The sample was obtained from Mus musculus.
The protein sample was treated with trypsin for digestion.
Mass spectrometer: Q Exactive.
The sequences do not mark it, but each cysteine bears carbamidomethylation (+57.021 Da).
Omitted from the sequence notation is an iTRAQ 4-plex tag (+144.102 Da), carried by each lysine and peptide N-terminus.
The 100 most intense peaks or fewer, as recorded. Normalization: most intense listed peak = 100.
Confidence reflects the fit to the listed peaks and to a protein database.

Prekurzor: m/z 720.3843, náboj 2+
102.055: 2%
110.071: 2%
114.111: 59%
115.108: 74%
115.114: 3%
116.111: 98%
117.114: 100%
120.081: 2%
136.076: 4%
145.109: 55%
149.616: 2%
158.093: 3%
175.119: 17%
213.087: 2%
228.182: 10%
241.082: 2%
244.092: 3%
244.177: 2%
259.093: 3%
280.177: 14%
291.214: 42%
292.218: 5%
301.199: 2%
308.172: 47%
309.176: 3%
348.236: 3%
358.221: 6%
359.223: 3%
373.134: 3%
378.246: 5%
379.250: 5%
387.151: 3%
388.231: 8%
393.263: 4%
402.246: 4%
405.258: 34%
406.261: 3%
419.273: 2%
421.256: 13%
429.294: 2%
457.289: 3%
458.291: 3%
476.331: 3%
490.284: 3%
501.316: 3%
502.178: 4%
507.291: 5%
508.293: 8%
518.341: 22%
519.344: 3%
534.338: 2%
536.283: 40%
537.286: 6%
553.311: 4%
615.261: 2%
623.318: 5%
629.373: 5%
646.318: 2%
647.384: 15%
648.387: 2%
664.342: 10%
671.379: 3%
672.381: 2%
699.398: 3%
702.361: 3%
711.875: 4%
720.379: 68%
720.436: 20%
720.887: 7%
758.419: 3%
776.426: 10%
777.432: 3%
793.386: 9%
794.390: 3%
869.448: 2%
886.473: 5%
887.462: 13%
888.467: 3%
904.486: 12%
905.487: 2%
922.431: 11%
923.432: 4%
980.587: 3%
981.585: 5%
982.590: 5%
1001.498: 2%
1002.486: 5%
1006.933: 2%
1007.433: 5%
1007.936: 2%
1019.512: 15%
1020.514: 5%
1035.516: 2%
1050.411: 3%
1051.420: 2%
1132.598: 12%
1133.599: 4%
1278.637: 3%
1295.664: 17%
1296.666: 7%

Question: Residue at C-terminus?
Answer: K = lysine.

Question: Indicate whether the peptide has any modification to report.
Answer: None to report.

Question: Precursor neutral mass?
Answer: The value is 1438.754 Da, the product of (m/z − 1.00728) and 2.

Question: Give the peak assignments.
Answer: imm. E = 102.055; tag reporter = 114.111; tag reporter = 115.108; tag reporter = 115.114; tag reporter = 116.111; tag reporter = 117.114; imm. Y = 136.076; cleaved tag = 145.109; int EE-18 = 241.082; int DQ = 244.092; int EE = 259.093; a1 = 280.177; y1 = 291.214; y1 isotope = 292.218; b1 = 308.172; b1 isotope = 309.176; int DQE = 373.134; int QEE = 387.151; y2-17 = 388.231; a2 = 393.263; y2 = 405.258; y2 isotope = 406.261; b2 = 421.256; y3-17 = 501.316; int DQEE = 502.178; a3 = 508.293; y3 = 518.341; y3 isotope = 519.344; b3 = 536.283; b3 isotope = 537.286; y4-18 = 629.373; y4 = 647.384; y4 isotope = 648.387; b4 = 664.342; precursor-17^2 = 711.875; precursor^2 = 720.379; precursor^2 isotope = 720.887; y5-18 = 758.419; y5 = 776.426; y5 isotope = 777.432; b5 = 793.386; b5 isotope = 794.390; y6-18 = 886.473; y6-17 = 887.462; y6-17 isotope = 888.467; y6 = 904.486; y6 isotope = 905.487; b6 = 922.431; b6 isotope = 923.432; y7-18 = 1001.498; y7-17 = 1002.486; y7 = 1019.512; y7 isotope = 1020.514; b7 = 1035.516; y8 = 1132.598; y8 isotope = 1133.599

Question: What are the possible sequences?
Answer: {"YIDQEELNK": "near certain"}

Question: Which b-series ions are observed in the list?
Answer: b1, b2, b3, b4, b5, b6 and b7.

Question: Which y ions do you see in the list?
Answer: y1, y2, y3, y4, y5, y6, y7 and y8.

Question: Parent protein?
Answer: Heat shock protein HSP 90-alpha (Hsp90aa1, P07901), residues 285 to 293; the same sequence is also encoded elsewhere (other genes: 1).